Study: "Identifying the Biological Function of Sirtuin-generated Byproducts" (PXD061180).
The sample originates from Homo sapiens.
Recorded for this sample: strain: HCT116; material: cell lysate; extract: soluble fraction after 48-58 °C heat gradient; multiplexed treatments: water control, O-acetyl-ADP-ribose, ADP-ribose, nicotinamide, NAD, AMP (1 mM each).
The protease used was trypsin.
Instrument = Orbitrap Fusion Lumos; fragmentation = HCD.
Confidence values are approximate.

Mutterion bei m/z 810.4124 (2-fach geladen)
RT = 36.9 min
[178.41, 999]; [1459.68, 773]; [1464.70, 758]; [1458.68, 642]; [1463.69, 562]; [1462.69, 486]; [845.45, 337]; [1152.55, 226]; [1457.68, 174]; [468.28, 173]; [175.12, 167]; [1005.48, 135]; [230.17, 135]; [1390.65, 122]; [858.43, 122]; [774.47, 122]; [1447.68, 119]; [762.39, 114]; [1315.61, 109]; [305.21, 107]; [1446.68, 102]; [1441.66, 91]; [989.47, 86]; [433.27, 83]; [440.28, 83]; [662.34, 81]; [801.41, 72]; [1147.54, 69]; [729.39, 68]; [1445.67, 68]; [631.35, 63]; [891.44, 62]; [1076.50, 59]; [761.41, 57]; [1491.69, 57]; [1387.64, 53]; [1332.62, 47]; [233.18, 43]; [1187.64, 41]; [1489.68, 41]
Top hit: (+304.21)-YFNEMSAQGLR
Estimated confidence: 99%
Not ruled out: none found
Elemental formula: C65[13C]7H111N17[15N]2O21S
Monoisotopic mass: 1618.8098 Da
Protein: Coiled-coil domain-containing protein 6 (CCDC6, Q16204)
Residues: 336-346
Organism: Homo sapiens
Measured neutral mass: 1618.810 Da
Order not shown by the fragments: Q8-G9
Annotated peaks: y1 (175.12) | y6 (631.35) | y7 (762.39) | y8 (891.44) | y9 (1005.48) | y10 (1152.55) | b1 (468.28) | b3 (729.39) | b4 (858.43) | b5 (989.47) | b6 (1076.50) | b7 (1147.54) | b9 (1332.62) | a1 (440.28) | prec-H2O²⁺ (801.41) | intact tag (305.21)